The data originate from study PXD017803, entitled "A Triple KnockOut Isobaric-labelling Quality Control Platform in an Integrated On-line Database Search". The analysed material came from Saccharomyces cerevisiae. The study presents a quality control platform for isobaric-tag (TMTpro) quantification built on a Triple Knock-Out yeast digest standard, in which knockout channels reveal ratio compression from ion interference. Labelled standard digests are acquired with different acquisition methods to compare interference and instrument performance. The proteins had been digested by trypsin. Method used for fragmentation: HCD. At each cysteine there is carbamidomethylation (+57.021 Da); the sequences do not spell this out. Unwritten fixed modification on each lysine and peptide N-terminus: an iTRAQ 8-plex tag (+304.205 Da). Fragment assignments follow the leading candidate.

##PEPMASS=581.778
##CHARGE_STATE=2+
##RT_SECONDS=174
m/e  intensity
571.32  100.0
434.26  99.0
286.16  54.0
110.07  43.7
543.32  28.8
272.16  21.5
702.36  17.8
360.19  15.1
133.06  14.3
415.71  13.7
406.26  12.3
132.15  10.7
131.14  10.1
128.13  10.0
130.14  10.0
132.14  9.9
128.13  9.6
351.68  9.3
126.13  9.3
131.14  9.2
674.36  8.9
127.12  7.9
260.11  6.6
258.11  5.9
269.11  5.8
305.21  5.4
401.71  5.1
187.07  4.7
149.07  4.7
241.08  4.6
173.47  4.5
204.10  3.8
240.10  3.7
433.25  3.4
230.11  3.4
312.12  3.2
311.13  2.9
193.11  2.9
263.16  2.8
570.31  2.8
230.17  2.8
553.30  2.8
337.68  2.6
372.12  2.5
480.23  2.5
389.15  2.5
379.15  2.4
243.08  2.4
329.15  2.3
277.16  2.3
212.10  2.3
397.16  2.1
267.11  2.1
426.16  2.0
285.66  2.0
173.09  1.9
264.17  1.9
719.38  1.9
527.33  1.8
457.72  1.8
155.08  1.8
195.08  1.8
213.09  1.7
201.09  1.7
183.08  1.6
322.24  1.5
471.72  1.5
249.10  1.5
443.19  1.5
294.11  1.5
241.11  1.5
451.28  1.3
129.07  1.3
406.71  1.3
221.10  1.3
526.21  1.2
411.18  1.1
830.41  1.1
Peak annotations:
133.06: y(1)
204.10: y(2)
434.26: b(1)
571.32: b(2)
702.36: b(3)
830.41: b(4)
415.71: b(4)(2+)
480.23: b(5)(2+)
187.07: y(2)-17
443.19: y(4)-18
553.30: b(2)-18
406.71: b(4)-18(2+)
471.72: b(5)-17(2+)
406.26: a(1)
543.32: a(2)
674.36: a(3)
173.09: int EA-28
183.08: int EA-18
201.09: int EA
230.11: int QE-28
240.10: int QE-18
241.11: int HM-28
258.11: int QE
260.11: int MQ
269.11: int HM
311.13: int QEA-18
329.15: int QEA
389.15: int MQE
397.16: int HMQ
526.21: int HMQE
110.07: immonium H
305.21: intact tag
Interpretation: EHMQEAN
Confidence: confident
Theoretical neutral mass: 1161.5391 Da | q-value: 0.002 | Protein: Eukaryotic translation initiation factor 3 subunit I (TIF34, P40217) | Residues: 341-347 | Organism: Saccharomyces cerevisiae | Measured neutral mass: 1161.541 Da | Residues the ladder does not order: none